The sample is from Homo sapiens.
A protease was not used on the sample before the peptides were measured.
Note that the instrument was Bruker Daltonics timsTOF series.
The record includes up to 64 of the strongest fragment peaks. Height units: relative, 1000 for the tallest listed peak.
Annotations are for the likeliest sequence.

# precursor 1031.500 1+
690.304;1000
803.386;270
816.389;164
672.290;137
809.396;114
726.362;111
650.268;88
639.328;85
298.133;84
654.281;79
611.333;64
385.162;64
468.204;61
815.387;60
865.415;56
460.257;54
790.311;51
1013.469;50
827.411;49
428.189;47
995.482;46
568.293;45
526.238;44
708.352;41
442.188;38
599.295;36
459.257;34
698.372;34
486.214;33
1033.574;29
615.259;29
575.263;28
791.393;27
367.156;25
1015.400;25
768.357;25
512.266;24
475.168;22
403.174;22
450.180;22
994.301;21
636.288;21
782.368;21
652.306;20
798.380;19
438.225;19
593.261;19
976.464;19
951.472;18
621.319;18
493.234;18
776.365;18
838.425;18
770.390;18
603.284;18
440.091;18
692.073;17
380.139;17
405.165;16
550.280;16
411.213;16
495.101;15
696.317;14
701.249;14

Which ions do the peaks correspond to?
y6	690.30
y7 +L	803.39
b5	568.29
b6 +A	639.33
b7 +S	726.36
b8 +T	827.41
y6-18	672.29
b5-18	550.28
b6-18	621.32
b7-18	708.35
b8-18	809.40
a6	611.33
a7	698.37
internal PEA	298.13
internal PEAST	486.21

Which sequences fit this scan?
EVLPEASTW (confidence 99%)